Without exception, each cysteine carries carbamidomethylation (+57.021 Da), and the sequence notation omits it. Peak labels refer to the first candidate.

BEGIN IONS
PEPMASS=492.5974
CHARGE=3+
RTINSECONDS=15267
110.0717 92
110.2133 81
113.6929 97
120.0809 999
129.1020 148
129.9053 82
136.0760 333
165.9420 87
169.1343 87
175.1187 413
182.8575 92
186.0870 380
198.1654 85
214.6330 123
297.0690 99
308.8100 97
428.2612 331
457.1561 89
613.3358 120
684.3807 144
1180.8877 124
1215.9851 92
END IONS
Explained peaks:
- imm. F, 120.0809
- y1, 175.1187
- b2, 186.0870
- y4^2+, 214.6330
- y4, 428.2612
- y6, 613.3358
- y7, 684.3807
Interpretation: ANVFNFVAANPVGR (90%)
Modifications: none | Formula: C67H102N20O18 | Intensity explained: 60% | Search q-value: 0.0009 | From protein: ERAP1-like C-terminal domain-containing protein (TRIADDRAFT_55462, B3RUY9)

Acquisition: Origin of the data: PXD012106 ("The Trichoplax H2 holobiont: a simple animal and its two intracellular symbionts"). Sample from Trichoplax sp. H2. Sample conditions: material: whole animals. Digestion protease: trypsin. Fragment spectra were generated by HCD and measured on Q Exactive.